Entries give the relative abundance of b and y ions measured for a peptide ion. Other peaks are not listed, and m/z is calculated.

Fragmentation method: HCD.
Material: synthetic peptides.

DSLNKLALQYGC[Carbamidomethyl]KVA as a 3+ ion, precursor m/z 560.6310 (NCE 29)
<189.1234, 8> = y2
<203.0663, 24> = b2
<316.1503, 4> = b3
<317.2183, 17> = y3
<336.1898, 3> = b6^2
<349.1705, 20> = y6^2
<371.7083, 12> = b7^2
<413.1998, 7> = y7^2
<428.2504, 15> = b8^2
<430.1932, 8> = b4
<477.2490, 15> = y4
<492.2797, 10> = b9^2
<534.2704, 63> = y5
<558.2882, 7> = b5
<573.8113, 4> = b10^2
<625.8499, 9> = y11^2
<671.3723, 20> = b6
<682.8714, 33> = y12^2
<697.3338, 100> = y6
<739.4134, 31> = y13^2
<742.4094, 83> = b7
<795.9191, 13> = b14^2
<825.3923, 16> = y7
<855.4935, 39> = b8
<938.4764, 5> = y8
<983.5520, 19> = b9
<1009.5135, 4> = y9

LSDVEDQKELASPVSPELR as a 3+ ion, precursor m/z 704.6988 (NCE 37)
<175.1190, 34> = y1
<201.1234, 24> = b2
<257.6528, 8> = y4^2
<288.2030, 25> = y2
<316.1503, 38> = b3
<399.2294, 16> = y7^2
<415.2187, 5> = b4
<458.2245, 6> = b8^2
<514.2984, 39> = y4
<544.2613, 5> = b5
<601.3304, 89> = y5
<700.3988, 33> = y6
<797.4516, 100> = y7
<884.4836, 47> = y8
<955.5208, 36> = y9
<1044.4844, 15> = b9
<1068.6047, 22> = y10
<1197.6473, 16> = y11
<1325.7423, 5> = y12

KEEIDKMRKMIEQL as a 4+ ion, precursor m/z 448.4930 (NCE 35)
<132.1019, 100> = y1
<344.1832, 5> = b8^3
<387.1874, 17> = b3
<430.5617, 8> = b10^3
<468.2563, 13> = b11^3
<500.2715, 17> = b4
<511.2705, 36> = b12^3
<511.9424, 8> = y12^3
<615.2985, 24> = b5
<645.3389, 10> = b10^2
<646.3467, 7> = y10^2
<701.8809, 20> = b11^2
<743.3934, 11> = b6
<766.4022, 21> = b12^2
<767.4100, 9> = y12^2

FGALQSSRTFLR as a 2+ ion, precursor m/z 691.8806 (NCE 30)
<175.1190, 54> = y1
<205.0972, 19> = b2
<276.1343, 42> = b3
<288.2030, 4> = y2
<389.2183, 8> = b4
<497.7751, 3> = y8^2
<517.2769, 3> = b5
<536.3191, 4> = y4
<554.3171, 3> = y9^2
<589.8356, 4> = y10^2
<618.3464, 5> = y11^2
<691.3409, 100> = b7
<948.4897, 3> = b9
<1095.5582, 7> = b10
<1208.6422, 34> = b11

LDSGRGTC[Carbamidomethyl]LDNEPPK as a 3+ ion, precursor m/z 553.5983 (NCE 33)
<147.1128, 29> = y1
<171.1128, 11> = y3^2
<229.1183, 23> = b2
<244.1656, 32> = y2
<341.2183, 85> = y3
<424.1900, 6> = b8^2
<538.2455, 6> = b10^2
<584.3038, 10> = y5
<672.3223, 16> = y12^2
<699.3308, 26> = y6
<715.8383, 100> = y13^2
<773.3517, 95> = y14^2
<847.3727, 20> = b8

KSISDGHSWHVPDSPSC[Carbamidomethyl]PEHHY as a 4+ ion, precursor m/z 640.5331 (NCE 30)
<182.0812, 41> = y1
<216.1343, 6> = b2
<319.1401, 31> = y2
<329.2183, 3> = b3
<341.6508, 34> = y5^2
<421.6661, 12> = y6^2
<456.1990, 21> = y3
<482.8969, 4> = b13^3
<511.9075, 16> = b14^3
<513.7086, 26> = y8^2
<531.2773, 8> = b5
<544.2585, 8> = b15^3
<557.2245, 14> = y9^2
<568.2676, 38> = b10^2
<573.2692, 11> = b16^3
<585.2416, 11> = y4
<617.8018, 50> = b11^2
<663.2644, 41> = y11^2
<676.9517, 6> = y17^3
<682.2944, 100> = y5
<712.7986, 7> = y12^2
<723.8417, 20> = b13^2
<725.3577, 7> = b7
<744.3047, 6> = y19^3
<767.3577, 38> = b14^2
<793.3504, 3> = b21^3
<811.0101, 8> = y21^3
<812.3897, 5> = b8
<842.3250, 21> = y6
<859.4001, 19> = b16^2
<929.3571, 18> = y7
<998.4690, 5> = b9
<1026.4098, 11> = y8
<1234.5963, 12> = b11
<1325.5215, 6> = y11

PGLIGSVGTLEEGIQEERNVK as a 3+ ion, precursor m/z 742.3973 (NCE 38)
<147.1128, 19> = y1
<155.0815, 100> = b2
<246.1812, 4> = y2
<268.1656, 89> = b3
<360.2242, 2> = y3
<381.2496, 10> = b4
<438.2711, 2> = b5
<508.2802, 3> = y8^2
<516.3253, 11> = y4
<525.3031, 6> = b6
<536.7909, 3> = y9^2
<601.3122, 4> = y10^2
<645.3679, 13> = y5
<665.8335, 4> = y11^2
<722.3755, 6> = y12^2
<772.8994, 3> = y13^2
<774.4105, 15> = y6
<801.4101, 13> = y14^2
<850.9443, 4> = y15^2
<894.4603, 4> = y16^2
<902.4690, 30> = y7
<922.9711, 13> = y17^2
<979.5131, 4> = y18^2
<1015.5531, 8> = y8
<1072.5746, 33> = y9
<1201.6172, 25> = y10
<1330.6598, 24> = y11
<1443.7438, 10> = y12
<1544.7915, 5> = y13
<1601.8130, 12> = y14